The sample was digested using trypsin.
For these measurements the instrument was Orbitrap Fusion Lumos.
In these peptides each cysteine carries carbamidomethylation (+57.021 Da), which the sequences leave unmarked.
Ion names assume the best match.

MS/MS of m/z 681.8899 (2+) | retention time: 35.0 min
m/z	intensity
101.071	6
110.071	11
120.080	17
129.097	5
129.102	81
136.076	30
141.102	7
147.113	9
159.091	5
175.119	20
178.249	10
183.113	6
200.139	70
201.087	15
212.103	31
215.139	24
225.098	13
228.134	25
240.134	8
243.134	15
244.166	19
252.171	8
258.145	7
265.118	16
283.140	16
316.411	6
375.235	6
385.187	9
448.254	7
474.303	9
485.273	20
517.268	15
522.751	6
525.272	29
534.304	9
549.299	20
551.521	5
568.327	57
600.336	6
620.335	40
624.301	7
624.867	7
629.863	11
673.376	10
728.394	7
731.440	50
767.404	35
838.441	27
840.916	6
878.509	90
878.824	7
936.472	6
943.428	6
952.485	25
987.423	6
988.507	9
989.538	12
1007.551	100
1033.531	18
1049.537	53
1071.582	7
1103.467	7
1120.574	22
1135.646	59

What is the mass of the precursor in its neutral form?
The m/z less the proton mass (1.00728), all multiplied by 2, is 1361.765 Da.

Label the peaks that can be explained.
175.119,y1
375.235,y3
474.303,y4
731.440,y7
878.509,y8
1007.551,y9
1135.646,y10
568.327,y10++
624.867,y11++
228.134,b2
485.273,b4
989.538,y9-H2O
1071.582,b10-H2O
200.139,a2
673.376,precursor-NH3++
240.134,int(KE-H2O)
258.145,int(KE)
120.080,Imm-F

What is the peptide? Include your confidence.
NIKEFGSIVTVR
Certainty: firm
Probably co-isolated: EIAPNAFATSSVR/2 at m/z 681.85, with b2 243.134, y4 448.254, y5 549.299, y6 620.335, y7 767.404, y8 838.441, y9 952.485, y10 1049.537, y11 1120.574